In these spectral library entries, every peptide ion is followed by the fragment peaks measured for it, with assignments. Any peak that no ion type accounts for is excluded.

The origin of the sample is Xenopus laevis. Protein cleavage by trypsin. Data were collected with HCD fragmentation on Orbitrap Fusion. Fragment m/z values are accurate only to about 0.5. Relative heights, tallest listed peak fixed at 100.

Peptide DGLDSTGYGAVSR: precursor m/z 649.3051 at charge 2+
175.1	27	y1
258.1	19	a3
262.1	20	y2
286.1	31	b3
361.2	13	y3
401.2	22	b4
432.2	10	y4
489.2	58	y5
490.2	18	y5+i
592.2	12	y12^2
652.3	28	y6
653.3	15	y6+i
709.3	87	y7
710.3	44	y7+i
810.3	61	y8
811.3	26	y8+i
897.3	87	y9
898.4	40	y9+i
995.4	12	y10-NH3
1012.4	100	y10
1013.4	56	y10+i
Estimated confidence: 99%

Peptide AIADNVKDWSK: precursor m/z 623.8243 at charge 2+
129.0	48	y1-H2O
147.0	37	y1
157.1	100	a2
185.1	57	b2
234.1	23	y2
323.1	18	y5-H2O^2
420.1	15	y3
496.1	19	y8^2
532.2	31	y9^2
535.2	18	y4
588.4	16	y10^2
663.2	32	y5
1062.4	68	y9
1063.4	45	y9+i
Estimated confidence: 99%